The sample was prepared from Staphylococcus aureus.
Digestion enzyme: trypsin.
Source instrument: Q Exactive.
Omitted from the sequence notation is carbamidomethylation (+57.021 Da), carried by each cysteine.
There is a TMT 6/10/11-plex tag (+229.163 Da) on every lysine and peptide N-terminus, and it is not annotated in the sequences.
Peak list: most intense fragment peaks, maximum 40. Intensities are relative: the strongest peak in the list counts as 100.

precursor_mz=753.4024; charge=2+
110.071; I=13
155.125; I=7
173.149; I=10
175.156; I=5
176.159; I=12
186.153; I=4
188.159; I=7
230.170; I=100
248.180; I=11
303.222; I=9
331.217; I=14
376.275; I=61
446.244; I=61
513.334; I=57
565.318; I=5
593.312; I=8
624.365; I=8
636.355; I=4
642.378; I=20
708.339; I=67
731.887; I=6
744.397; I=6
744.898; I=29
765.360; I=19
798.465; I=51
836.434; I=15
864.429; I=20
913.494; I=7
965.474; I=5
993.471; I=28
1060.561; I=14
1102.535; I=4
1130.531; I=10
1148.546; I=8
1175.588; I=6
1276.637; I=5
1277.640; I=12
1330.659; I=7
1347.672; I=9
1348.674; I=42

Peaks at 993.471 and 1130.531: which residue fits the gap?
A residue mass of 137.059, that of histidine (H), matches the observed gap of 137.060.

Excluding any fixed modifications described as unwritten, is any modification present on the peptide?
Nope.

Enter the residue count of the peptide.
9 residues long.

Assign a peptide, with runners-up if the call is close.
1. TDFDGVEHK: 0.99

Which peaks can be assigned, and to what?
110.071 (H immonium), 230.170 (cleaved tag), 303.222 (a1), 331.217 (b1), 376.275 (y1), 446.244 (b2), 513.334 (y2), 565.318 (a3), 593.312 (b3), 624.365 (y3-H2O), 642.378 (y3), 708.339 (b4), 744.397 (p-H2O(2+)), 765.360 (b5), 798.465 (y5), 836.434 (a6), 864.429 (b6), 913.494 (y6), 965.474 (a7), 993.471 (b7), 1060.561 (y7), 1102.535 (a8), 1130.531 (b8), 1175.588 (y8)